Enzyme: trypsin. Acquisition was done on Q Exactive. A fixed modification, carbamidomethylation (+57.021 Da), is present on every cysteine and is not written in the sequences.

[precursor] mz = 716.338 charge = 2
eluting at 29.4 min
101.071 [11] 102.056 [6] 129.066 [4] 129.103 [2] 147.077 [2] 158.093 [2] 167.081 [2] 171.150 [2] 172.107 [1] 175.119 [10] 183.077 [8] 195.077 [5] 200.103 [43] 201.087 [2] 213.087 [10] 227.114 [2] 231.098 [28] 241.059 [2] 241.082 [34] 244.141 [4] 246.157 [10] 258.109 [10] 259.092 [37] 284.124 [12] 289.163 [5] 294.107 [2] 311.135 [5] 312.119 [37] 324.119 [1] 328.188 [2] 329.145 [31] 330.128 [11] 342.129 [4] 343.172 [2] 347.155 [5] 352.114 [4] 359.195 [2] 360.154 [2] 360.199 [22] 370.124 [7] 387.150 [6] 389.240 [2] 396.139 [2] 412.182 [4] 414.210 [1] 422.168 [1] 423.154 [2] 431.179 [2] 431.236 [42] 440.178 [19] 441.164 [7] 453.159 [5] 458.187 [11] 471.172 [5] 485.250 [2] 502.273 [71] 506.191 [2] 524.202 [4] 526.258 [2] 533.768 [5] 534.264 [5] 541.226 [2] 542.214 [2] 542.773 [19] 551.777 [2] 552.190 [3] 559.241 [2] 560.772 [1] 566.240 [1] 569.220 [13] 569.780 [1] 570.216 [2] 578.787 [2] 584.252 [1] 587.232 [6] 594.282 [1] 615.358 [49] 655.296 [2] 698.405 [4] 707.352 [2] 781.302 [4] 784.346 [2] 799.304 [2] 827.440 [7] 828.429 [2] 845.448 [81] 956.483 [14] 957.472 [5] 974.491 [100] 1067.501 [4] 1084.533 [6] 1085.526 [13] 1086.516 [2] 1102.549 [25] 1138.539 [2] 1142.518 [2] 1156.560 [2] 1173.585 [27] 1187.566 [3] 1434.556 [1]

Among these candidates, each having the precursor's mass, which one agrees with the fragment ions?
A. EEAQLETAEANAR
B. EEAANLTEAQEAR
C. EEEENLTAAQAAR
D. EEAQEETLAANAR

D, EEAQEETLAANAR. Matched b and y ions stand at 11 for A, 7 for B, 4 for C and 15 for D.

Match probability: 99%
Peaks accounted for:
101.071 → immonium Q
102.056 → a1
158.093 → y1-NH3
172.107 → internal AQ-CO
175.119 → y1
183.077 → internal EA-H2O
200.103 → internal AQ
201.087 → internal EA
231.098 → a2
241.082 → b2-H2O
246.157 → y2
258.109 → internal QE
259.092 → b2
311.135 → internal EAQ-H2O
312.119 → b3-H2O
329.145 → internal EAQ
330.128 → b3
343.172 → y3-NH3
360.199 → y3
387.150 → internal QEE
414.210 → y4-NH3
431.236 → y4
440.178 → b4-H2O
441.164 → b4-NH3
458.187 → b4
485.250 → y5-NH3
502.273 → y5
542.773 → y10-H2O^2+
551.777 → y10^2+
569.220 → b5-H2O
578.787 → y11-NH3^2+
587.232 → b5
615.358 → y6
799.304 → b7-H2O
827.440 → y8-H2O
828.429 → y8-NH3
845.448 → y8
956.483 → y9-H2O
957.472 → y9-NH3
974.491 → y9
1084.533 → y10-H2O
1085.526 → y10-NH3
1102.549 → y10
1156.560 → y11-NH3
1173.585 → y11